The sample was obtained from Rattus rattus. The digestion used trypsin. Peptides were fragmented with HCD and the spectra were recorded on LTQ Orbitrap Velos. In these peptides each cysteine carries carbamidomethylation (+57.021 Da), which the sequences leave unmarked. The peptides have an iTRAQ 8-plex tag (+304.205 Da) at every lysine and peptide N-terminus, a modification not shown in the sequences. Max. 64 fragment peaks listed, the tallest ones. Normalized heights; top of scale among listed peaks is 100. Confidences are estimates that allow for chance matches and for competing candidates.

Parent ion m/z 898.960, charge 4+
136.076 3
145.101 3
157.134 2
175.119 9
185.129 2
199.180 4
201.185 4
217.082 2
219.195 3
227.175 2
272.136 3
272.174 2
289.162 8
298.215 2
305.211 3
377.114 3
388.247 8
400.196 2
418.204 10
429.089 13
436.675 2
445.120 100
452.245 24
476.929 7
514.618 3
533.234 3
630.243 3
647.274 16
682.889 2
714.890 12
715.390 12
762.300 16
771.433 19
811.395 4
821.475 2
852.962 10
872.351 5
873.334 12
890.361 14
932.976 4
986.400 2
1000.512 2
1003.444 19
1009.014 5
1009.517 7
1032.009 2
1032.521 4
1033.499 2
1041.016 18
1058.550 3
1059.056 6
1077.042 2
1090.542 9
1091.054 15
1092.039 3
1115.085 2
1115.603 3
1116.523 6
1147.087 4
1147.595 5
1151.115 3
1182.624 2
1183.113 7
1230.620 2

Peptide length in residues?
Peptide length = 25 residues.

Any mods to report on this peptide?
Yes. What should be reported: oxidation on M1.

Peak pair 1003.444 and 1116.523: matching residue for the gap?
The spacing comes out at 113.079. That corresponds to leucine or isoleucine (L/I), residue mass 113.084.

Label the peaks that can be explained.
{"136.076": "Y immonium", "157.134": "internal LA-28", "175.119": "y1", "185.129": "internal LA", "199.180": "internal IL-28", "217.082": "internal SE", "227.175": "internal IL", "272.136": "y2-17", "289.162": "y2", "298.215": "internal LAI", "305.211": "whole tag", "377.114": "internal CSE", "400.196": "y3-18", "418.204": "y3", "436.675": "y7-18^2", "452.245": "b1", "533.234": "y4", "630.243": "y5-17", "647.274": "y5", "714.890": "b7^2", "715.390": "b7^2 M+1", "762.300": "y6", "771.433": "b8^2", "811.395": "b4", "852.962": "b9^2", "872.351": "y7-18", "873.334": "y7-17", "890.361": "y7", "932.976": "b10^2", "1003.444": "y8", "1032.009": "b12-18^2", "1032.521": "b12-18^2 M+1", "1041.016": "b12^2", "1090.542": "b13^2", "1091.054": "b13^2 M+1", "1116.523": "y9", "1147.087": "b14^2", "1147.595": "b14^2 M+1", "1182.624": "b15^2"}

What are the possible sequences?
M[Oxidation]PFDANKLYCSEVLAILLQDNDENR
How sure: near certain

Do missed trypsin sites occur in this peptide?
Yes; the enzyme missed 1, after K7.